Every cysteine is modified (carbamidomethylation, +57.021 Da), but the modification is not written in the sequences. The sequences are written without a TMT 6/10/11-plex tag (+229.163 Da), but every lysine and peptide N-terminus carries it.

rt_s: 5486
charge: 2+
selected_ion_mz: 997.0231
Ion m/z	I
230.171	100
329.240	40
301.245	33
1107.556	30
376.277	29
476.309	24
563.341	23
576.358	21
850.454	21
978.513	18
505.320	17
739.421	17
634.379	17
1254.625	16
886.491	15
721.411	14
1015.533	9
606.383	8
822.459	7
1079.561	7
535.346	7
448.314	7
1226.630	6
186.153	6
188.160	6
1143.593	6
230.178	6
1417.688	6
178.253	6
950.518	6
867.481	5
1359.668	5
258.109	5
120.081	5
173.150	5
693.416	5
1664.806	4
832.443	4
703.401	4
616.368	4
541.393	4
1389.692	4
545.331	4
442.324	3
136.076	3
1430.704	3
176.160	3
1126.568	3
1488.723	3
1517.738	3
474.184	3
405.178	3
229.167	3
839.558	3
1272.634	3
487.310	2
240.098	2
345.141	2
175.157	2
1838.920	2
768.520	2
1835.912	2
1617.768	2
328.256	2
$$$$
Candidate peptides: {"VFSASEQEFYAEK": "99%"}
PTMs: only the fixed ones; Formula: C86[13C]8H139N17[15N]2O28; Calculated mass: 1992.0246 Da; Precursor mass error: +3.5 ppm; Intensity explained: 91%; Source protein: Uncharacterized protein (Dhaf_1141, B8FZX6); Protein positions: 17-29; Protein's organism: Desulfitobacterium hafniense; Precursor neutral mass: 1992.032 Da; Peptide ends: one end was not made by the enzyme; Residues whose order the peaks leave open: none
Explained peaks:
- tag ion, 230.171
- b1, 329.240
- a1, 301.245
- b8, 1107.556
- y1, 376.277
- b2, 476.309
- b3, 563.341
- y3, 576.358
- b6, 850.454
- b7, 978.513
- y2, 505.320
- y4, 739.421
- b4, 634.379
- b9, 1254.625
- y5, 886.491
- b5, 721.411
- y6, 1015.533
- a4, 606.383
- a6, 822.459
- a8, 1079.561
- a3, 535.346
- a2, 448.314
- a9, 1226.630
- y7, 1143.593
- b10, 1417.688
- a7, 950.518
- y9, 1359.668
- internal EQ, 258.109
- imm. F, 120.081
- a5, 693.416
- y12, 1664.806
- b6-18, 832.443
- b5-18, 703.401
- b4-18, 616.368
- a10, 1389.692
- b3-18, 545.331
- imm. Y, 136.076
- y10, 1430.704
- y7-17, 1126.568
- b11, 1488.723
- y11, 1517.738
- internal SEQE, 474.184
- internal QEF, 405.178
- y8, 1272.634
- y2-18, 487.310
- internal EQ-18, 240.098
- internal SEQ, 345.141
- b12, 1617.768

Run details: Sample organism: Desulfitobacterium hafniense DCB-2. Protein cleavage by trypsin. Peptides were fragmented with HCD and the spectra were recorded on Orbitrap Fusion Lumos.